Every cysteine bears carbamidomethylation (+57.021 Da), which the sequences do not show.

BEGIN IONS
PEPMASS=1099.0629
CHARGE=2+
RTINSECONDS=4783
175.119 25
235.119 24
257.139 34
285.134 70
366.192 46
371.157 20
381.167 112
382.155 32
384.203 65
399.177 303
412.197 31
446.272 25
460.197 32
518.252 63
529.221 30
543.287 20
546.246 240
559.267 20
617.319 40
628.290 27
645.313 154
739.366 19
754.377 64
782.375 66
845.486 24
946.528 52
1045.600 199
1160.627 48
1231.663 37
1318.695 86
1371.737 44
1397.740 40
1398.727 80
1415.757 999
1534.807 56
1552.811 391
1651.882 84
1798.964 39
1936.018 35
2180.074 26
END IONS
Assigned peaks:
175.119,y1+
235.119,int. HP
257.139,int. FH-CO
285.134,int. FH
371.157,int. PSAD
381.167,b3-H2O+
382.155,b3-NH3+
384.203,int. HFV
399.177,b3+
446.272,y4+
518.252,a4+
529.221,b4-NH3+
543.287,y5-NH3+
546.246,b4+
617.319,a5+
628.290,b5-NH3+
645.313,b5+
754.377,a6+
782.375,b6+
845.486,y8+
946.528,y9+
1045.600,y10+
1160.627,y11+
1231.663,y12+
1318.695,y13+
1397.740,y14-H2O+
1398.727,y14-NH3+
1415.757,y14+
1534.807,y15-H2O+
1552.811,y15+
1651.882,y16+
1798.964,y17+
1936.018,y18+
Ranked matches:
* NFHFVHPSADVTSVVNGTIR | 0.99
PTMs: none
Chemical formula: C98H149N29O29
Calculated monoisotopic mass: 2196.1076 Da
Error: +1.7 ppm
Explained intensity: 94%
Bond coverage: 13 of 19
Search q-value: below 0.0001
Stretches of unproven order: N1-F2, S13-N16, G17-I19

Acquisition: Sample conditions: organism: Cuerna striata; material: spermatostyles (pooled from several males); extract: SDS-PAGE gel slice, in-gel tryptic digest; fraction: gel slice 3. Proteins were proteolysed with trypsin. Measured on Orbitrap Fusion Lumos.